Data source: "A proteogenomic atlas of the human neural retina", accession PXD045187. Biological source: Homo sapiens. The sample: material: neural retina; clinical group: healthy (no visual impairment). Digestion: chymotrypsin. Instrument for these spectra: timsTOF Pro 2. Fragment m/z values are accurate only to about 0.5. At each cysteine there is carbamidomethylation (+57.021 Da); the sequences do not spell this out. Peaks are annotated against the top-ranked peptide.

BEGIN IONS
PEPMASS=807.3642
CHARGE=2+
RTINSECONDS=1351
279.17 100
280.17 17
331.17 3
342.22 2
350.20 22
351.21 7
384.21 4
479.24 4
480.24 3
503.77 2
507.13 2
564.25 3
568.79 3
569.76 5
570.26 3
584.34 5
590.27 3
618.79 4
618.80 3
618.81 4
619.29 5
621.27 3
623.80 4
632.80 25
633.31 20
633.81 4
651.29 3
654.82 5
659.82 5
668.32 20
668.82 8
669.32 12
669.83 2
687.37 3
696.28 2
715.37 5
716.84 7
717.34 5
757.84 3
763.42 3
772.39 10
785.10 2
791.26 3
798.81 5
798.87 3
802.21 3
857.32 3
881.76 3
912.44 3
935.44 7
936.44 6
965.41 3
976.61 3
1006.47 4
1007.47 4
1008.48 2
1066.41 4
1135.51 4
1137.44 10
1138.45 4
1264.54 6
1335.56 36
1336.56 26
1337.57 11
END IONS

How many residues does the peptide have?
The peptide has 15 residues.

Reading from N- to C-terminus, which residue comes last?
Y (tyrosine).

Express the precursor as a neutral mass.
Multiplying (m/z − 1.00728) by 2 gives a neutral mass of 1612.714 Da.

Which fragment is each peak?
[(279.17, "y_2"), (350.20, "y_3"), (351.21, "y_3 13C"), (479.24, "y_4"), (584.34, "b_6"), (590.27, "y_5-H2O"), (632.80, "b_12++"), (668.32, "b_13++"), (687.37, "a_7"), (715.37, "b_7"), (757.84, "y_14++"), (772.39, "b_8"), (935.44, "b_9"), (936.44, "b_9 13C"), (1006.47, "b_10"), (1135.51, "b_11"), (1264.54, "b_12"), (1335.56, "b_13"), (1336.56, "b_13 13C")]

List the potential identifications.
VVGDGRMGYAEEAPY
Confidence: 0.99
Also possible: nothing close

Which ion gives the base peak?
The peak at m/z 279.17 is y_2: the last 2 residues (PY), charge 1+.

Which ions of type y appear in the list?
y2, y3, y4 and y14.

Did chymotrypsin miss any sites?
Total missed: 1 (after Y9).